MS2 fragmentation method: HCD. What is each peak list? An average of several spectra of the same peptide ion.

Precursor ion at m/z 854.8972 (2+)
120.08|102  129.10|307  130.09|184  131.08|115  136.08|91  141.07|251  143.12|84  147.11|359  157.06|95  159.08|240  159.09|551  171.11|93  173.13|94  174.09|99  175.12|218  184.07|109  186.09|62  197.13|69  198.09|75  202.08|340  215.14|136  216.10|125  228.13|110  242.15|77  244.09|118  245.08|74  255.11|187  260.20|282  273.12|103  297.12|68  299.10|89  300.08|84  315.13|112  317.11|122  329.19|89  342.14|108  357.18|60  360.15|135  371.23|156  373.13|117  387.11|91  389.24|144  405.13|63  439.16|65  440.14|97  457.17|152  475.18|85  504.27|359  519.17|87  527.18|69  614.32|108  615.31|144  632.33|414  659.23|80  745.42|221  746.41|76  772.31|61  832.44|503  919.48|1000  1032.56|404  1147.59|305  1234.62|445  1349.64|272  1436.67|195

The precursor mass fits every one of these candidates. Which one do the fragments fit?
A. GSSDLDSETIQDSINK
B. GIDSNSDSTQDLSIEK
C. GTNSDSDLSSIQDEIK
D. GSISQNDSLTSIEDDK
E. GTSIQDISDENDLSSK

GTNSDSDLSSIQDEIK, option C.

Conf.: almost certain, 99%
Fragment assignments: 919.48 [y8+], 832.44 [y7+], 1234.62 [y11+], 632.33 [y5+], 1032.56 [y9+], 147.11 [y1+], 504.27 [y4+], 202.08 [int. NS], 129.10 [y1-H2O+], 1147.59 [y10+], 260.20 [y2+], 1349.64 [y12+], 141.07 [b2-H2O+], 159.08 [b2+], 745.42 [y6+], 1436.67 [y13+], 255.11 [b3-H2O+], 130.09 [y1-NH3+], 371.23 [y3-H2O+], 457.17 [b5-H2O+], 389.24 [y3+], 615.31 [y5-NH3+], 360.15 [b4+], 216.10 [int. TN], 317.11 [int. NSD], 244.09 [int. QD], 373.13 [int. QDE], 131.08 [a2+], 184.07 [int. NS-H2O], 614.32 [y5-H2O+], 342.14 [b4-H2O+], 273.12 [b3+], 174.09 [int. NS-CO], 299.10 [int. NSD-H2O], 329.19 [int. SIQ], 475.18 [b5+], 659.23 [b7-H2O+], 242.15 [int. IQ], 746.41 [y6+ iso1], 198.09 [int. TN-H2O], 245.08 [int. DE], 405.13 [int. SDSD], 772.31 [b8-H2O+], 357.18 [int. IQD]